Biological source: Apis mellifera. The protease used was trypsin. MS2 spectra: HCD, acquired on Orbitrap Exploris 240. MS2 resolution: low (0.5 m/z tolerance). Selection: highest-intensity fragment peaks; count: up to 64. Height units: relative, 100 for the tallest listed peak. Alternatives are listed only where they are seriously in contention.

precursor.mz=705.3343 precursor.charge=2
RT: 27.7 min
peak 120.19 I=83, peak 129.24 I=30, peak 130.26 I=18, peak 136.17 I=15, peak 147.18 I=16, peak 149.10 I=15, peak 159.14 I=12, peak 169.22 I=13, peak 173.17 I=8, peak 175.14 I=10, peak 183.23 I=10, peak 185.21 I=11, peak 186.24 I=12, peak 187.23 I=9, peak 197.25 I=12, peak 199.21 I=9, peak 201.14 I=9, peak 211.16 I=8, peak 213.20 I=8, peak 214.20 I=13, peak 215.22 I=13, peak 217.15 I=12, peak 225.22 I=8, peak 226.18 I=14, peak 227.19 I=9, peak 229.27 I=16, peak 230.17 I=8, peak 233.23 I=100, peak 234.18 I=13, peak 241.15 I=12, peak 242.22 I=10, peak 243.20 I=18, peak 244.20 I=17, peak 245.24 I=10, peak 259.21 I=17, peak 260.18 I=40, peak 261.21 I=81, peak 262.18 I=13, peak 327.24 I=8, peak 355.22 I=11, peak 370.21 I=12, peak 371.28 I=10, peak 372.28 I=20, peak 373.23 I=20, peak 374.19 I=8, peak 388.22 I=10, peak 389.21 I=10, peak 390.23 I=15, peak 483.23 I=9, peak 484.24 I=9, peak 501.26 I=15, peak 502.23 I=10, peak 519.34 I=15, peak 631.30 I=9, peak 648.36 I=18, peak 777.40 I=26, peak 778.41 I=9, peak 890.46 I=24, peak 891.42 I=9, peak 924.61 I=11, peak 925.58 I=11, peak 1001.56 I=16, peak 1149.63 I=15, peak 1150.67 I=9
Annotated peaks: 147.18 y1 +K, 390.23 y3 +EN, 519.34 y4 +E, 648.36 y5 +E, 777.40 y6 +E, 890.46 y7 +I, 129.24 y1-H2O, 372.28 y3-H2O, 631.30 y5-NH3, 233.23 a2, 243.20 b2-H2O or y2-H2O, 261.21 y2 or b2, 1149.63 y9 or b9, 778.41 y6 isotope
Top hit: FLMQIEEEENK - secure, 99%
Modifications: none
Calculated mass: 1408.6544 Da
Cleavages seen: 6 of 10
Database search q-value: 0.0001
Protein match: Mitochondrial import inner membrane translocase subunit TIM50 (408569, A0A7M7R525)
Measured neutral mass: 1408.654 Da
Order not fixed by the main ion series: F1-Q4, E9-N10